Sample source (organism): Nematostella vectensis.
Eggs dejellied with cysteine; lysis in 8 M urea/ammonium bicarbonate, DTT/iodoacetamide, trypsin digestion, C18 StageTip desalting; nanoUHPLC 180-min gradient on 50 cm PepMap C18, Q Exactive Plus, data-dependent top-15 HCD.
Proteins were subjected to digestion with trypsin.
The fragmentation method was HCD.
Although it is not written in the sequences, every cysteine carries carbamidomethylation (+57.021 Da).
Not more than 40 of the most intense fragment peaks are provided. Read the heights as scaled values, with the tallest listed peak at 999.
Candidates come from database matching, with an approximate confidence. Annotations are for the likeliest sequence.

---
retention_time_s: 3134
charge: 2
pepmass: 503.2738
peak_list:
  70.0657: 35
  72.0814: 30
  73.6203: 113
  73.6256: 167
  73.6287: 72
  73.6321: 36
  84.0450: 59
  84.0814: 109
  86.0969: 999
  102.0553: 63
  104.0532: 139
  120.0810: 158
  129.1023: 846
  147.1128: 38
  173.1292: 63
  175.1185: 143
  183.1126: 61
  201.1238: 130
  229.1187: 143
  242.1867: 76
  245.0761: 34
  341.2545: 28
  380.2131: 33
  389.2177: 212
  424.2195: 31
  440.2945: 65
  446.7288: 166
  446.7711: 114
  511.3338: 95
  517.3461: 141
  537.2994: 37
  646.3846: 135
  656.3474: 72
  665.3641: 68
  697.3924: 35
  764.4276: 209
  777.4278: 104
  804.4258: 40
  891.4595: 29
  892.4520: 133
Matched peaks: 175.1185: y_1 | 517.3461: y_4 | 646.3846: y_5 | 777.4278: y_6 | 389.2177: y_6^2 | 892.4520: y_7 | 446.7288: y_7^2 | 229.1187: b_2 | 380.2131: y_6-18^2 | 201.1238: a_2 | 242.1867: LK internal | 84.0450: E-18 immonium | 84.0814: K-17 immonium | 86.0969: L/I immonium | 102.0553: E immonium | 104.0532: M immonium
Peptide call: IDMETLKR
Estimated probability: 99%
Also possible: none
Elemental formula: C42H76N12O14S
Calculated monoisotopic mass: 1004.5325 Da
Bond coverage: 5 of 7
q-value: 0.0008
Protein match: Uncharacterized protein (NEMVEDRAFT_v1g236715, A7RX67)
Precursor neutral mass: 1004.533 Da
Stretches of unproven order: T5-K7